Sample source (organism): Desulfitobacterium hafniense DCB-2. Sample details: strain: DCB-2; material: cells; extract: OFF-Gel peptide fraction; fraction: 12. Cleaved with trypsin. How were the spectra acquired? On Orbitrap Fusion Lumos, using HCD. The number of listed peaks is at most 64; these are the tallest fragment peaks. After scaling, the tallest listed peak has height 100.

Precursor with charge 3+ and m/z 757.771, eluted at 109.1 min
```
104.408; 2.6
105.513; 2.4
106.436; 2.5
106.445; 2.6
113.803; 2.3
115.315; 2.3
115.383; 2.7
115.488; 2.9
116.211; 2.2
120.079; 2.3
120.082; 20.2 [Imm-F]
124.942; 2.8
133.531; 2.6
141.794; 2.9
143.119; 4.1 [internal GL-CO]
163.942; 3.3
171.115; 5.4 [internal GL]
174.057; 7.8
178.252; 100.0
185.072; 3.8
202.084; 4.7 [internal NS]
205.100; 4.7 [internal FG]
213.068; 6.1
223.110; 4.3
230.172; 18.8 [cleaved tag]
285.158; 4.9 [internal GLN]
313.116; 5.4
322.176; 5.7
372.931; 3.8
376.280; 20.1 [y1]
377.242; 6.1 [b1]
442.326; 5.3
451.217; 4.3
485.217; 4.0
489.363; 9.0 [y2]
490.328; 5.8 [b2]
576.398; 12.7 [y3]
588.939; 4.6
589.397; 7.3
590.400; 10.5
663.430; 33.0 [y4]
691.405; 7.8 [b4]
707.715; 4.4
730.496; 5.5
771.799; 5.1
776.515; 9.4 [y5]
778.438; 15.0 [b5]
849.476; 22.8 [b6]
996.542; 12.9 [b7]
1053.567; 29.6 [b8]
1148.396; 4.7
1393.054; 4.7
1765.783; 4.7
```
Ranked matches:
* (+229.16)-FINSSAFGLNSQISSIK(+229.16) | confident
Monoisotopic mass: 2270.2676 Da
Matched intensity: 51%
Backbone bonds with an ion: 12 of 16
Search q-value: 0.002
Species: Desulfitobacterium hafniense
Order not fixed by the main ion series: N3-S4, L9-Q12